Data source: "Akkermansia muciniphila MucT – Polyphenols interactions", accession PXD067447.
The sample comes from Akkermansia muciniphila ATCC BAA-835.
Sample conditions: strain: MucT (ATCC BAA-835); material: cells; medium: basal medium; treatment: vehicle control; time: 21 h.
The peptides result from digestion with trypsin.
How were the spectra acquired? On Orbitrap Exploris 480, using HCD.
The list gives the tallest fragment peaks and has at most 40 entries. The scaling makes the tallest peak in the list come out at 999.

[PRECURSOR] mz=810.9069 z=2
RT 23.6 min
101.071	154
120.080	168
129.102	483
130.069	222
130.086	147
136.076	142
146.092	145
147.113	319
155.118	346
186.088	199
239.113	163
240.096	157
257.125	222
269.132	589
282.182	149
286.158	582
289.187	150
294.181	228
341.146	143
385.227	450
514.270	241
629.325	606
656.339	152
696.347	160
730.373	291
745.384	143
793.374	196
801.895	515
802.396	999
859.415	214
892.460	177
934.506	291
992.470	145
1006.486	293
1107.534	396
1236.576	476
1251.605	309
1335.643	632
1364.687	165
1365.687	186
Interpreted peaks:
| m/z | ion |
|---|---|
| 147.113 | y1 |
| 294.181 | y2 |
| 656.339 | y5 |
| 892.460 | y7 |
| 1251.605 | y10 |
| 1364.687 | y11 |
| 257.125 | b2 |
| 129.102 | y1-H2O |
| 130.086 | y1-NH3 |
| 239.113 | b2-H2O |
| 240.096 | b2-NH3 |
| 101.071 | a1 |
| 801.895 | parent-H2O++ |
| 802.396 | parent-NH3++ |
| 120.080 | Imm-F |
| 136.076 | Imm-Y |
| 1365.687 | y11 isotope |
Possible sequences:
1. QQITEEHVQAYFK, probability 99%
Modifications: none
Monoisotopic mass: 1619.7944 Da
Matched intensity: 40%
Cleavages seen: 6 of 12
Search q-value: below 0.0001
Source protein: Uncharacterized phage-associated protein-like protein (Amuc_2017, B2UP56)
Residues: 145-157
Observed mass: 1619.799 Da